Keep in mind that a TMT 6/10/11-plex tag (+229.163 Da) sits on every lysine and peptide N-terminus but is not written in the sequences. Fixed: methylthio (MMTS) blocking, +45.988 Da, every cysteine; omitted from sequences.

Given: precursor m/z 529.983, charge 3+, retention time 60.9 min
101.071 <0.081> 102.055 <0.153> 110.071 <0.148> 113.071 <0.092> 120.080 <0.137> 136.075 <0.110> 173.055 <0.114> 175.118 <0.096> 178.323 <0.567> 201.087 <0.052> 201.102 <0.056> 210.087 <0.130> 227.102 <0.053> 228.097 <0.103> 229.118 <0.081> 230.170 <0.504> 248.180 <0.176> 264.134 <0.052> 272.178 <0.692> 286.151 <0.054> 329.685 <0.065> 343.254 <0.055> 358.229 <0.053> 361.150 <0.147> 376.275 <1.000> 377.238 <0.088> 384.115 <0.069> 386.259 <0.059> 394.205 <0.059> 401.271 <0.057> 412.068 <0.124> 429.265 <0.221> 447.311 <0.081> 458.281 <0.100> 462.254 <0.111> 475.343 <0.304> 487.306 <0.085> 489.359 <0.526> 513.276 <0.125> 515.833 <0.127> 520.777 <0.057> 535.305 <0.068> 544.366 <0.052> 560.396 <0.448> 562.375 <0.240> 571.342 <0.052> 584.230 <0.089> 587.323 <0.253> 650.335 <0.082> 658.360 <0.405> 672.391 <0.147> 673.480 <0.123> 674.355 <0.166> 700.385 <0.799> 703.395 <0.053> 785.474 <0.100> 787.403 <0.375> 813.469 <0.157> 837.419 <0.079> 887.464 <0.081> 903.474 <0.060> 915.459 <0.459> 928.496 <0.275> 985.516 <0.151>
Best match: LDEAEQLALK
How sure: 50%
Lower-ranked matches: LDEAEQIALK, probability 50%
The sequence fits with Ile and with Leu.
Neutral mass: 1586.927 Da
Peak labels (best match):
mz,ion
376.275,y1
489.359,y2
560.396,y3
673.480,y4
401.271,y5(2+)
343.254,b1
458.281,b2
587.323,b3
658.360,b4
787.403,b5
915.459,b6
887.464,a6
101.071,imm Q
102.055,imm E
230.170,intact tag

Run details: The sample derives from Mus musculus. Sample conditions: strain: C57BL/6J; material: quadriceps muscle; extract: TiO2 phosphopeptide enrichment (acetyl-lysine flow-through); sex: female; mixed groups: young, aged, aged + Corylin, pooled reference. Proteolysis was carried out with trypsin. Data acquired on Orbitrap Fusion Lumos.